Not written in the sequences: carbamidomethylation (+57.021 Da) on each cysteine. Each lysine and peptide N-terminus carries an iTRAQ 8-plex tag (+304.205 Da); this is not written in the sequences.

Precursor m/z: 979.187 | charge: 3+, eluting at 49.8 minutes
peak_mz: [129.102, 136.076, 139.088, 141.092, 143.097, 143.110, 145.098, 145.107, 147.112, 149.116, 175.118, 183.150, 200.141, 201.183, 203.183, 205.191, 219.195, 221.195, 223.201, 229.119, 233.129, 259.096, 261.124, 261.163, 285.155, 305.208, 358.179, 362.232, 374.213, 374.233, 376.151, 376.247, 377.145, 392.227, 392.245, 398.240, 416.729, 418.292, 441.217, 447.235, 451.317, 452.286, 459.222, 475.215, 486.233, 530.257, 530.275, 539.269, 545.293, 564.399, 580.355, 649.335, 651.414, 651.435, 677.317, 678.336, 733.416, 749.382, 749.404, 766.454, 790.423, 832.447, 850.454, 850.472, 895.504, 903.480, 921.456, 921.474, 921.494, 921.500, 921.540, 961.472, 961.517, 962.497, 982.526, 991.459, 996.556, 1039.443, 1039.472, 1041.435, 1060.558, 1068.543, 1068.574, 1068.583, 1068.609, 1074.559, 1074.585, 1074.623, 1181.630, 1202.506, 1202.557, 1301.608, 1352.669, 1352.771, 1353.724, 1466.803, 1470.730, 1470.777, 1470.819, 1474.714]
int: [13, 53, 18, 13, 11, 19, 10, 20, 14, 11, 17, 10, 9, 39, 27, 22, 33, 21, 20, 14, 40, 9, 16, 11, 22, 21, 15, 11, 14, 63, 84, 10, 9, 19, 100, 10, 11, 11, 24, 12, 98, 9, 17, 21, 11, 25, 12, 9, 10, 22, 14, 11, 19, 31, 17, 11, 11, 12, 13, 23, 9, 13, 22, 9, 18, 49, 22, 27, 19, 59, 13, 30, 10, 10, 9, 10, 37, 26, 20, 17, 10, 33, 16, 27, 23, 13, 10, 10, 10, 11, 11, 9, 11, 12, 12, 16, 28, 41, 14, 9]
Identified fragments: 392.245 [b1], 451.317 [y1], 376.151 [int(PYD)], 921.500 [b6], 136.076 [imm. Y], 903.480 [b6-H2O], 1470.777 [y10], 996.556 [y6], 651.435 [y3], 530.257 [int(PPYTA)], 766.454 [y4], 564.399 [y2], 850.454 [b5], 285.155 [int(LGN)], 895.504 [y5], 459.222 [int(PPYT)], 1068.574 [b7], 358.179 [int(PPY)], 749.404 [b4], 832.447 [b5-H2O], 1181.630 [b8], 398.240 [int(LGNL)]
Sequence: SPPYTAFLGNLPYDVTEDSIK
Estimated probability: 0.99
Backbone bonds with an ion: 13 of 20
Source protein: RRM domain-containing protein (EIF4B, A0ABI8AMC7)
Position in protein: 93-113
Organism: Felis catus
Observed mass: 2934.539 Da

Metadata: Taxonomy: Felis catus. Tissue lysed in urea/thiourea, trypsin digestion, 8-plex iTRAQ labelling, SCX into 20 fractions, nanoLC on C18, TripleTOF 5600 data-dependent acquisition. Sample details: time: 7 days post-infection. Peptides were generated by digestion with trypsin. Acquired on TripleTOF 5600.